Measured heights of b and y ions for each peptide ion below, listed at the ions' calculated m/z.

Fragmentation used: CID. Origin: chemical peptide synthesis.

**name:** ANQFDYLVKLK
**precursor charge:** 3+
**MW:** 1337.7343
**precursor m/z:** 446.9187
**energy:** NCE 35
mz 186.087 abund 9.0 [b2]
mz 244.184 abund 2.0 [y4++]
mz 260.197 abund 2.0 [y2]
mz 300.726 abund 5.0 [y5++]
mz 314.146 abund 5.0 [b3]
mz 382.257 abund 26.0 [y6++]
mz 388.292 abund 4.0 [y3]
mz 439.771 abund 13.0 [y7++]
mz 487.360 abund 10.0 [y4]
mz 513.305 abund 42.0 [y8++]
mz 540.280 abund 1.0 [b9++]
mz 576.241 abund 5.0 [b5]
mz 577.334 abund 100.0 [y9++]
mz 596.822 abund 1.0 [b10++]
mz 600.444 abund 4.0 [y5]
mz 634.356 abund 12.0 [y10++]
mz 739.305 abund 2.0 [b6]
mz 763.508 abund 1.0 [y6]

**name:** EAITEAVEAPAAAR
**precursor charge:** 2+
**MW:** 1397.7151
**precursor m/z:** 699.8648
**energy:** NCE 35
mz 246.156 abund 4.0 [y2]
mz 314.171 abund 3.0 [b3]
mz 317.193 abund 2.0 [y3]
mz 388.230 abund 2.0 [y4]
mz 415.219 abund 4.0 [b4]
mz 485.283 abund 100.0 [y5]
mz 543.283 abund 4.0 [y11++]
mz 544.261 abund 11.0 [b5]
mz 556.320 abund 79.0 [y6]
mz 599.825 abund 6.0 [y12++]
mz 615.298 abund 22.0 [b6]
mz 685.363 abund 94.0 [y7]
mz 714.367 abund 16.0 [b7]
mz 784.431 abund 51.0 [y8]
mz 843.409 abund 33.0 [b8]
mz 855.468 abund 42.0 [y9]
mz 914.447 abund 50.0 [b9]
mz 984.511 abund 13.0 [y10]
mz 1082.536 abund 2.0 [b11]
mz 1085.559 abund 18.0 [y11]
mz 1153.573 abund 4.0 [b12]
mz 1224.611 abund 2.0 [b13]

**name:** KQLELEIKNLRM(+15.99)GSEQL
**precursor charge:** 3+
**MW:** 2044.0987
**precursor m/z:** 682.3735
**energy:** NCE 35
mz 257.161 abund 1.0 [b2]
mz 260.160 abund 2.0 [y2]
mz 370.245 abund 2.0 [b3]
mz 371.211 abund 2.0 [b6++]
mz 491.800 abund 1.0 [b8++]
mz 499.287 abund 2.0 [b4]
mz 532.264 abund 4.0 [y9++]
mz 533.257 abund 2.0 [y5]
mz 548.822 abund 2.0 [b9++]
mz 596.311 abund 12.0 [y10++]
mz 605.364 abund 3.0 [b10++]
mz 612.372 abund 5.0 [b5]
mz 652.853 abund 32.0 [y11++]
mz 717.375 abund 3.0 [y12++]
mz 741.414 abund 18.0 [b6]
mz 756.932 abund 2.0 [b12++]
mz 773.917 abund 7.0 [y13++]
mz 785.443 abund 2.0 [b13++]
mz 828.959 abund 9.0 [b14++]
mz 836.393 abund 6.0 [y7]
mz 838.438 abund 15.0 [y14++]
mz 854.498 abund 13.0 [b7]
mz 893.480 abund 35.0 [b15++]
mz 894.980 abund 39.0 [y15++]
mz 949.477 abund 17.0 [y8]
mz 957.509 abund 19.0 [b16++]
mz 959.009 abund 100.0 [y16++]
mz 982.593 abund 5.0 [b8]
mz 1063.520 abund 11.0 [y9]

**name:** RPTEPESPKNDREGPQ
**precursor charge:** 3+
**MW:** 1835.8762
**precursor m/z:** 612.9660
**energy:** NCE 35
mz 244.129 abund 7.0 [y2]
mz 254.161 abund 2.0 [b2]
mz 301.151 abund 7.0 [y3]
mz 355.209 abund 8.0 [b3]
mz 355.677 abund 12.0 [b6++]
mz 399.193 abund 8.0 [b7++]
mz 408.186 abund 2.0 [y7++]
mz 430.193 abund 3.0 [y4]
mz 447.719 abund 9.0 [b8++]
mz 472.233 abund 11.0 [y8++]
mz 484.251 abund 28.0 [b4]
mz 520.760 abund 44.0 [y9++]
mz 564.276 abund 100.0 [y10++]
mz 568.788 abund 16.0 [b10++]
mz 581.304 abund 62.0 [b5]
mz 586.294 abund 48.0 [y5]
mz 626.302 abund 9.0 [b11++]
mz 628.797 abund 1.0 [y11++]
mz 677.323 abund 29.0 [y12++]
mz 701.321 abund 10.0 [y6]
mz 704.352 abund 5.0 [b12++]
mz 710.347 abund 30.0 [b6]
mz 741.845 abund 6.0 [y13++]
mz 768.874 abund 37.0 [b13++]
mz 792.368 abund 7.0 [y14++]
mz 797.379 abund 44.0 [b7]
mz 815.364 abund 33.0 [y7]
mz 840.895 abund 25.0 [y15++]
mz 845.911 abund 29.0 [b15++]
mz 894.432 abund 2.0 [b8]
mz 943.459 abund 6.0 [y8]
mz 1022.527 abund 3.0 [b9]
mz 1040.512 abund 4.0 [y9]

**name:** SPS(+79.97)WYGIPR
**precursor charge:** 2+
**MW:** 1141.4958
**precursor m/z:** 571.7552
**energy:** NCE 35
mz 175.119 abund 12.0 [y1]
mz 185.092 abund 12.0 [b2]
mz 272.172 abund 100.0 [y2]
mz 303.174 abund 10.0 [y5++]
mz 352.090 abund 3.0 [b3]
mz 385.256 abund 21.0 [y3]
mz 396.214 abund 7.0 [y6++]
mz 442.277 abund 81.0 [y4]
mz 479.713 abund 18.0 [y7++]
mz 528.239 abund 60.0 [y8++]
mz 538.170 abund 15.0 [b4]
mz 605.341 abund 56.0 [y5]
mz 701.233 abund 14.0 [b5]
mz 758.255 abund 7.0 [b6]
mz 791.420 abund 29.0 [y6]
mz 871.339 abund 19.0 [b7]
mz 958.418 abund 9.0 [y7]
mz 968.391 abund 5.0 [b8]

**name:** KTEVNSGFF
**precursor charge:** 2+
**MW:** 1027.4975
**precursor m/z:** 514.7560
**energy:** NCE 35
mz 166.086 abund 40.0 [y1]
mz 230.150 abund 2.0 [b2]
mz 313.155 abund 13.0 [y2]
mz 330.172 abund 1.0 [b6++]
mz 358.682 abund 3.0 [b7++]
mz 359.193 abund 5.0 [b3]
mz 370.176 abund 4.0 [y3]
mz 432.217 abund 49.0 [b8++]
mz 457.208 abund 10.0 [y4]
mz 458.261 abund 34.0 [b4]
mz 571.251 abund 14.0 [y5]
mz 572.304 abund 12.0 [b5]
mz 659.336 abund 5.0 [b6]
mz 670.320 abund 5.0 [y6]
mz 716.357 abund 17.0 [b7]
mz 799.362 abund 5.0 [y7]
mz 863.426 abund 100.0 [b8]

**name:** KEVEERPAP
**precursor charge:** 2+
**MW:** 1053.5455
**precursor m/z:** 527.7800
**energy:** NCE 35
mz 243.632 abund 3.8 [b4++]
mz 258.145 abund 3.8 [b2]
mz 284.160 abund 1.9 [y3]
mz 357.213 abund 15.1 [b3]
mz 440.262 abund 11.3 [y4]
mz 463.733 abund 3.8 [y8++]
mz 470.248 abund 62.3 [b8++]
mz 486.256 abund 17.0 [b4]
mz 569.304 abund 37.7 [y5]
mz 615.298 abund 3.8 [b5]
mz 698.347 abund 41.5 [y6]
mz 771.400 abund 11.3 [b6]
mz 797.415 abund 100.0 [y7]
mz 868.452 abund 3.8 [b7]
mz 926.458 abund 81.2 [y8]

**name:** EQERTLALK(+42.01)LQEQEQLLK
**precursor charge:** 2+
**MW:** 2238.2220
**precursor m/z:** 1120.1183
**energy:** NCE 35
mz 373.281 abund 2.0 [y3]
mz 501.340 abund 4.0 [y4]
mz 543.252 abund 3.0 [b4]
mz 556.309 abund 1.0 [b9++]
mz 630.382 abund 2.0 [y5]
mz 741.930 abund 5.0 [y12++]
mz 757.384 abund 6.0 [b6]
mz 758.441 abund 5.0 [y6]
mz 798.472 abund 2.0 [y13++]
mz 828.421 abund 8.0 [b7]
mz 848.996 abund 2.0 [y14++]
mz 869.952 abund 5.0 [b14++]
mz 887.483 abund 4.0 [y7]
mz 927.046 abund 18.0 [y15++]
mz 933.981 abund 3.0 [b15++]
mz 941.505 abund 19.0 [b8]
mz 990.523 abund 5.0 [b16++]
mz 991.568 abund 7.0 [y16++]
mz 1015.542 abund 6.0 [y8]
mz 1047.066 abund 11.0 [b17++]
mz 1055.597 abund 22.0 [y17++]
mz 1111.611 abund 100.0 [b9]
mz 1128.626 abund 8.0 [y9]
mz 1224.695 abund 15.0 [b10]
mz 1298.731 abund 14.0 [y10]
mz 1352.753 abund 13.0 [b11]
mz 1411.816 abund 6.0 [y11]
mz 1481.796 abund 14.0 [b12]
mz 1482.853 abund 10.0 [y12]
mz 1609.854 abund 5.0 [b13]
mz 1696.984 abund 3.0 [y14]
mz 1738.897 abund 10.0 [b14]
mz 1866.956 abund 4.0 [b15]
mz 1980.040 abund 5.0 [b16]

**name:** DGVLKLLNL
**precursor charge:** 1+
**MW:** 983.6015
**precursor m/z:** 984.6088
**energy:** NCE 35
mz 385.208 abund 11.0 [b4]
mz 513.303 abund 12.0 [b5]
mz 600.408 abund 16.0 [y5]
mz 626.387 abund 55.0 [b6]
mz 713.492 abund 14.0 [y6]
mz 739.471 abund 100.0 [b7]
mz 812.560 abund 2.0 [y7]
mz 853.514 abund 49.0 [b8]
mz 869.582 abund 47.0 [y8]

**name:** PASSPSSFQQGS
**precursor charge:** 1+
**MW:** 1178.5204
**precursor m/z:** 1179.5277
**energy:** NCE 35
mz 343.161 abund 2.0 [b4]
mz 419.188 abund 2.0 [y4]
mz 527.246 abund 7.0 [b6]
mz 566.257 abund 3.0 [y5]
mz 614.278 abund 4.0 [b7]
mz 761.346 abund 12.0 [b8]
mz 837.374 abund 100.0 [y8]
mz 889.405 abund 37.0 [b9]
mz 924.406 abund 31.0 [y9]
mz 1011.438 abund 9.0 [y10]
mz 1017.464 abund 43.0 [b10]
mz 1074.485 abund 21.0 [b11]
mz 1082.475 abund 12.0 [y11]

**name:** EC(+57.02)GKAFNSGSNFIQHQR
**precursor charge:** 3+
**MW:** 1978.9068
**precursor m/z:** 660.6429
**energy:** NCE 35
mz 220.622 abund 5.7 [y3++]
mz 238.102 abund 2.9 [b4++]
mz 273.621 abund 5.7 [b5++]
mz 284.651 abund 8.6 [y4++]
mz 290.081 abund 11.4 [b2]
mz 303.178 abund 20.0 [y2]
mz 341.193 abund 8.6 [y5++]
mz 347.102 abund 2.9 [b3]
mz 404.176 abund 5.7 [b7++]
mz 414.727 abund 11.4 [y6++]
mz 440.236 abund 42.8 [y3]
mz 447.692 abund 8.6 [b8++]
mz 471.749 abund 11.4 [y7++]
mz 475.197 abund 8.6 [b4]
mz 476.203 abund 14.3 [b9++]
mz 515.265 abund 25.7 [y8++]
mz 519.719 abund 5.7 [b10++]
mz 543.776 abund 25.7 [y9++]
mz 546.234 abund 17.1 [b5]
mz 568.295 abund 91.4 [y4]
mz 576.741 abund 11.4 [b11++]
mz 587.292 abund 34.3 [y10++]
mz 644.313 abund 74.3 [y11++]
mz 650.275 abund 20.0 [b12++]
mz 681.379 abund 45.7 [y5]
mz 693.302 abund 14.3 [b6]
mz 706.817 abund 2.9 [b13++]
mz 717.847 abund 25.7 [y12++]
mz 753.366 abund 100.0 [y13++]
mz 770.846 abund 20.0 [b14++]
mz 807.345 abund 14.3 [b7]
mz 817.413 abund 22.9 [y14++]
mz 828.448 abund 25.7 [y6]
mz 839.376 abund 82.9 [b15++]
mz 845.924 abund 54.3 [y15++]
mz 894.377 abund 17.1 [b8]
mz 903.405 abund 11.4 [b16++]
mz 925.939 abund 8.6 [y16++]
mz 942.490 abund 20.0 [y7]
mz 951.399 abund 8.6 [b9]
mz 1029.522 abund 5.7 [y8]
mz 1038.431 abund 2.9 [b10]
mz 1086.544 abund 2.9 [y9]
mz 1173.576 abund 8.6 [y10]

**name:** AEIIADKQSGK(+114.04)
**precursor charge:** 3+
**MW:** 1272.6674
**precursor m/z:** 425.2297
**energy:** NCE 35
mz 201.087 abund 22.0 [b2]
mz 203.108 abund 1.0 [y3++]
mz 261.156 abund 3.0 [y1]
mz 314.171 abund 16.0 [b3]
mz 318.177 abund 7.0 [y2]
mz 331.185 abund 3.0 [y5++]
mz 388.698 abund 10.0 [y6++]
mz 405.209 abund 8.0 [y3]
mz 435.240 abund 4.0 [b8++]
mz 478.756 abund 6.0 [b9++]
mz 480.759 abund 40.0 [y8++]
mz 498.292 abund 3.0 [b5]
mz 537.301 abund 100.0 [y9++]
mz 601.822 abund 3.0 [y10++]
mz 613.319 abund 1.0 [b6]
mz 661.363 abund 1.0 [y5]
mz 741.414 abund 1.0 [b7]
mz 776.390 abund 1.0 [y6]
mz 847.427 abund 3.0 [y7]

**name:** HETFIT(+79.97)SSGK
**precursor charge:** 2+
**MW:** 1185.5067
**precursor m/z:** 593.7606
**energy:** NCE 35
mz 204.134 abund 15.0 [y2]
mz 267.109 abund 100.0 [b2]
mz 280.110 abund 1.0 [y5++]
mz 291.166 abund 8.0 [y3]
mz 314.658 abund 1.0 [b5++]
mz 368.156 abund 18.0 [b3]
mz 378.198 abund 53.0 [y4]
mz 405.165 abund 2.0 [b6++]
mz 448.681 abund 2.0 [b7++]
mz 460.710 abund 2.0 [y8++]
mz 492.197 abund 3.0 [b8++]
mz 515.225 abund 15.0 [b4]
mz 520.708 abund 4.0 [b9++]
mz 525.231 abund 4.0 [y9++]
mz 559.212 abund 18.0 [y5]
mz 628.309 abund 29.0 [b5]
mz 672.296 abund 7.0 [y6]
mz 809.323 abund 2.0 [b6]
mz 819.365 abund 16.0 [y7]
mz 896.355 abund 4.0 [b7]
mz 920.412 abund 78.0 [y8]
mz 983.387 abund 6.0 [b8]
mz 1040.408 abund 6.0 [b9]
mz 1049.455 abund 9.0 [y9]

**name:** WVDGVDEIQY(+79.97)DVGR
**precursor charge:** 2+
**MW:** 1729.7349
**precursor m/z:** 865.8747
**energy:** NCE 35
mz 286.155 abund 6.0 [b2]
mz 331.209 abund 14.0 [y3]
mz 401.182 abund 10.0 [b3]
mz 446.236 abund 13.0 [y4]
mz 458.203 abund 17.0 [b4]
mz 530.229 abund 5.0 [y8++]
mz 557.272 abund 18.0 [b5]
mz 587.742 abund 7.0 [y9++]
mz 637.277 abund 3.0 [y10++]
mz 665.787 abund 4.0 [y11++]
mz 672.299 abund 20.0 [b6]
mz 689.265 abund 35.0 [y5]
mz 723.301 abund 55.0 [y12++]
mz 772.835 abund 14.0 [y13++]
mz 801.341 abund 27.0 [b7]
mz 817.324 abund 58.0 [y6]
mz 914.425 abund 22.0 [b8]
mz 930.408 abund 43.0 [y7]
mz 1042.484 abund 21.0 [b9]
mz 1059.451 abund 24.0 [y8]
mz 1174.478 abund 100.0 [y9]
mz 1273.546 abund 9.0 [y10]
mz 1285.514 abund 10.0 [b10]
mz 1330.568 abund 29.0 [y11]
mz 1400.541 abund 13.0 [b11]
mz 1445.594 abund 49.0 [y12]
mz 1499.609 abund 10.0 [b12]
mz 1544.663 abund 1.0 [y13]
mz 1556.630 abund 5.0 [b13]